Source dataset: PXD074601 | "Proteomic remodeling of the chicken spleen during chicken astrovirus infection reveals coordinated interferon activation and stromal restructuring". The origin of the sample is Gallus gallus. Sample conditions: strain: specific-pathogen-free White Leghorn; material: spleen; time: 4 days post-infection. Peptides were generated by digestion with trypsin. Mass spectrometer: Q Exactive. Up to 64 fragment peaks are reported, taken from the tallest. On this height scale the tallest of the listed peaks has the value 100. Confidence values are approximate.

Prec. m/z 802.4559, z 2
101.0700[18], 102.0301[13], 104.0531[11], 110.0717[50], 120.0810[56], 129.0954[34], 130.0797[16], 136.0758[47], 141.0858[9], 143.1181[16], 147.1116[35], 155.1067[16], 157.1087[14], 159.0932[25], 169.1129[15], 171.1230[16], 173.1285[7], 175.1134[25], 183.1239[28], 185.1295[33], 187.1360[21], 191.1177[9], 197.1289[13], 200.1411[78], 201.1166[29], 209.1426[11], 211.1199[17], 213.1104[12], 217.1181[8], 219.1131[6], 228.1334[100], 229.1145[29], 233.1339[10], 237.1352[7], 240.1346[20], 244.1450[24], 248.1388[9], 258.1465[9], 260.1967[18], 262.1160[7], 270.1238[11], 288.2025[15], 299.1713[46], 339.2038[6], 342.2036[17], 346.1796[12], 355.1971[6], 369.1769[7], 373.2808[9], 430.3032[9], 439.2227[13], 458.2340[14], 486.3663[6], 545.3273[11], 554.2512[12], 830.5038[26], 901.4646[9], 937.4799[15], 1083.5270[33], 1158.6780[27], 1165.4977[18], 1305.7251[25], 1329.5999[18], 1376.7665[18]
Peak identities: imm Q (101.0700) | imm F (120.0810) | y1 (147.1116) | a2 (200.1411) | b2 (228.1334) | y2 (260.1967) | b3 (299.1713) | y3 (373.2808) | y4 (486.3663) | y7 (830.5038) | y10 (1158.6780) | y11 (1305.7251) | y12 (1376.7665)
ID: NLAFNTLSQELLLK
Reliability: 99%
Modified residues: none
Monoisotopic mass: 1602.8981 Da
Precursor mass error: -0.5 ppm
Explained intensity: 35%
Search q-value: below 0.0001
Protein match: Armadillo like helical domain containing 3 (ARMH3, A0A8V0Z9I5)
Organism: Gallus gallus
Measured neutral mass: 1602.897 Da